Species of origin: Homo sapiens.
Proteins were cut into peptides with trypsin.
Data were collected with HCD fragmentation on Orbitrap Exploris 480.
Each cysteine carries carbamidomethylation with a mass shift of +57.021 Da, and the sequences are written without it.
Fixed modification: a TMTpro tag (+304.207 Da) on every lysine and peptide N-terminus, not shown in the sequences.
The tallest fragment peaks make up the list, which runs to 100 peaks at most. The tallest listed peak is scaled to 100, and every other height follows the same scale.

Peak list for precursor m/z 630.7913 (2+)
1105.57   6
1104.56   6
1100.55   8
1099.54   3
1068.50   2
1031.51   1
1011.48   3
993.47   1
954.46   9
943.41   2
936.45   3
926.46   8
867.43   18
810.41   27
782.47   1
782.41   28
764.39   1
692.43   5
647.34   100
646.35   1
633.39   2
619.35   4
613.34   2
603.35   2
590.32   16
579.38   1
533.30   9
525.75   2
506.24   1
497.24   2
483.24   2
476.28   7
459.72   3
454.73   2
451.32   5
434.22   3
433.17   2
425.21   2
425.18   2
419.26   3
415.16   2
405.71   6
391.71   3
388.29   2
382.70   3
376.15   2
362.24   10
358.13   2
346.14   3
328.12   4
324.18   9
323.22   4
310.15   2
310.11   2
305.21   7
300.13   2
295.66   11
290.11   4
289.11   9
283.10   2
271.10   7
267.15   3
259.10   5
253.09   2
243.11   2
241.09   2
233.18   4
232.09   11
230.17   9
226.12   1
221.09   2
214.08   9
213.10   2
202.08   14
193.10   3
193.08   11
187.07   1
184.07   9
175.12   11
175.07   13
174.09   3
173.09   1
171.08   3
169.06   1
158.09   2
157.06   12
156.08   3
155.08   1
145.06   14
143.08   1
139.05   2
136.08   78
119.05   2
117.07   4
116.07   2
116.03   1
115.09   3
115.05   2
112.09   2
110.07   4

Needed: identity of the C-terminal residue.
Serine (S).

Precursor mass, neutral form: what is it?
1259.568 Da, from (m/z − 1.00728) × 2.

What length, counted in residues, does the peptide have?
13 amino acid residues.

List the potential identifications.
* GGGGGGYGSGGSS | 0.99

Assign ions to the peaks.
* 193.08 = y2
* 362.24 = b1
* 419.26 = b2
* 476.28 = b3
* 533.30 = b4
* 590.32 = b5
* 647.34 = b6
* 810.41 = b7
* 867.43 = b8
* 954.46 = b9
* 1011.48 = b10
* 1068.50 = b11
* 175.07 = y2-H2O
* 232.09 = y3-H2O
* 289.11 = y4-H2O
* 376.15 = y5-H2O
* 433.17 = y6-H2O
* 936.45 = b9-H2O
* 993.47 = b10-H2O
* 619.35 = a6
* 782.41 = a7
* 926.46 = a9
* 115.05 = internal GG
* 117.07 = internal GS-CO
* 145.06 = internal GS
* 184.07 = internal GSG-H2O
* 193.10 = internal GY-CO
* 202.08 = internal GSG
* 221.09 = internal GY
* 259.10 = internal GSGG
* 136.08 = imm. Y
* 305.21 = whole tag

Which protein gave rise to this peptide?
Keratin, type II cytoskeletal 1 (KRT1, P04264), residues 519 to 531.

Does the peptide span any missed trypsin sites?
Zero.